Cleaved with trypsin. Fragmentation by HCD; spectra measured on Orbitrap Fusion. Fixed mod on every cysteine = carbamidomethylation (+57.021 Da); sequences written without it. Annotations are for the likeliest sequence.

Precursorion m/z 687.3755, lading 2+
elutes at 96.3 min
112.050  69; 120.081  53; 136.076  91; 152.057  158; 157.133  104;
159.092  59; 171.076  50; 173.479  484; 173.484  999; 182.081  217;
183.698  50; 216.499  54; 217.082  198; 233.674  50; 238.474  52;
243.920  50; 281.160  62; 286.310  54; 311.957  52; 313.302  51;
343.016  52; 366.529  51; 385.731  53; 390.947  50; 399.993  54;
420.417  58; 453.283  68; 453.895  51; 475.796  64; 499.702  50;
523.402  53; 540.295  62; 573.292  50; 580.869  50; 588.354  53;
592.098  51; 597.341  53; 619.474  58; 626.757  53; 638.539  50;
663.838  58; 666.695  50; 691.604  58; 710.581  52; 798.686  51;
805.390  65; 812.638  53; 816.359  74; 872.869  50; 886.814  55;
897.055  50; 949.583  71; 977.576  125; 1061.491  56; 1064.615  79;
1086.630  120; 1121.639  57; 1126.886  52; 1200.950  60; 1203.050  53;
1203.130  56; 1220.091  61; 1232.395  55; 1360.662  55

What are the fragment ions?
- 182.08: y1 +Y
- 1086.63: y10
- 217.08: b2 +TD
- 977.58: b9
- 1064.62: b10 +S
- 1121.64: b11 +G
- 949.58: a9
- 136.08: immonium Y

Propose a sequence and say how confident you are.
1. TDAPLRLPISGAY - secure